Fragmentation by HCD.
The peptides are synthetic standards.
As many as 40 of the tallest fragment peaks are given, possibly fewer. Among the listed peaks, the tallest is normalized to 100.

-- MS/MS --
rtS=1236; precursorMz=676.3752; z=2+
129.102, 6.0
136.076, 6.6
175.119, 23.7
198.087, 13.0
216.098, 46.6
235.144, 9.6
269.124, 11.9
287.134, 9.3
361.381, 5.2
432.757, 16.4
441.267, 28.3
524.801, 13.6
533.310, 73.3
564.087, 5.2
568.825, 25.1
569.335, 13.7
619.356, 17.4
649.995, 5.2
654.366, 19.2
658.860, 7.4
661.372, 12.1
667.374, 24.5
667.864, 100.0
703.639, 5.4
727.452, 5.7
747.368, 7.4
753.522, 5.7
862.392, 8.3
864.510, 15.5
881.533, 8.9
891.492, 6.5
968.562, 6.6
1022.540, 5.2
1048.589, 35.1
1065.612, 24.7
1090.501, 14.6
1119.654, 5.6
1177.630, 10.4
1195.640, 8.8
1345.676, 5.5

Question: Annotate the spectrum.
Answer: y1 175.119, y6 727.452, y8 881.533, y8²⁺ 441.267, y9 968.562, y10 1065.612, y10²⁺ 533.310, y11²⁺ 568.825, y12²⁺ 619.356, b2 216.098, b3 287.134, b12 1177.630, y8-NH3 864.510, y8-NH3²⁺ 432.757, y10-NH3 1048.589, y10-NH3²⁺ 524.801, b2-H2O 198.087, b3-H2O 269.124, p-H2O²⁺ 667.374, p-NH3²⁺ 667.864

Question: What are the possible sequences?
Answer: NTAPSPGPSVIRR [confident]

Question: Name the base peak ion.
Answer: For m/z 667.864, the assignment is p-NH3²⁺: the whole peptide after loss of ammonia.